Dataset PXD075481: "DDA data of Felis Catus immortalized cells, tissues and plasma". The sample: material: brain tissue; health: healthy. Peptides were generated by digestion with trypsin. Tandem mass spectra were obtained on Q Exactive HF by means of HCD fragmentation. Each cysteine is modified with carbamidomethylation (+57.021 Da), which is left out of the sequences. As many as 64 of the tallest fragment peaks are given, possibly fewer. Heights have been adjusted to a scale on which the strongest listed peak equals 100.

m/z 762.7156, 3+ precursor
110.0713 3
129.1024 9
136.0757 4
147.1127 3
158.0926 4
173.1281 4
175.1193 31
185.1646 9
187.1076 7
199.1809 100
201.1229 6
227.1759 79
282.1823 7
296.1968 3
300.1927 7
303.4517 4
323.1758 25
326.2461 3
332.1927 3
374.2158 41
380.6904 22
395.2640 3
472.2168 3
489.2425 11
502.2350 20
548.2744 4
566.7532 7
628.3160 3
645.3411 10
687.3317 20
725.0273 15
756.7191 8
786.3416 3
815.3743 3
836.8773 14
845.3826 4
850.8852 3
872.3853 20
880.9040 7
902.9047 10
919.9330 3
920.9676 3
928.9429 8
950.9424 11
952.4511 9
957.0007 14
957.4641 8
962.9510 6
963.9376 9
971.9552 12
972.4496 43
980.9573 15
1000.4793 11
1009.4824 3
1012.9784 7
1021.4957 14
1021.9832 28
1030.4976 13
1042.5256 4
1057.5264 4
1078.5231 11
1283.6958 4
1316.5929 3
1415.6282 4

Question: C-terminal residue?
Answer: Arginine, i.e. R.

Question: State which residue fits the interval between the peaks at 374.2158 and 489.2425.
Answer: Taking the difference yields 115.0267, in agreement with aspartate (D), residue mass 115.0269.

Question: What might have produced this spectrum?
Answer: ILVSLATGNREEGGEDRDQAR
Conf.: 0.99

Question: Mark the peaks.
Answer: 158.09 [y1-NH3] | 173.13 [int. SL-CO] | 175.12 [y1] | 187.11 [int. VS] | 199.18 [a2] | 201.12 [int. SL] | 227.18 [b2] | 282.18 [int. LVS-H2O] | 300.19 [int. LVS] | 323.18 [y5²⁺] | 326.25 [b3] | 374.22 [y3] | 380.69 [y6²⁺] | 395.26 [b4-H2O] | 472.22 [y4-NH3] | 489.24 [y4] | 502.24 [y9²⁺] | 566.75 [y10²⁺] | 628.32 [y5-NH3] | 645.34 [y5] | 687.33 [y19³⁺] | 725.03 [y20³⁺] | 756.72 [p-H2O³⁺] | 786.34 [y14-NH3²⁺] | 836.88 [y15-NH3²⁺] | 845.38 [y15²⁺] | 872.39 [y7-NH3] | 880.90 [y16²⁺] | 928.94 [y17-NH3²⁺] | 971.96 [y18-H2O²⁺] | 972.45 [y18-NH3²⁺] | 980.96 [y18²⁺] | 1021.50 [y19-H2O²⁺] | 1021.98 [y19-NH3²⁺] | 1030.50 [y19²⁺] | 1078.52 [y20-NH3²⁺] | 1283.70 [b12]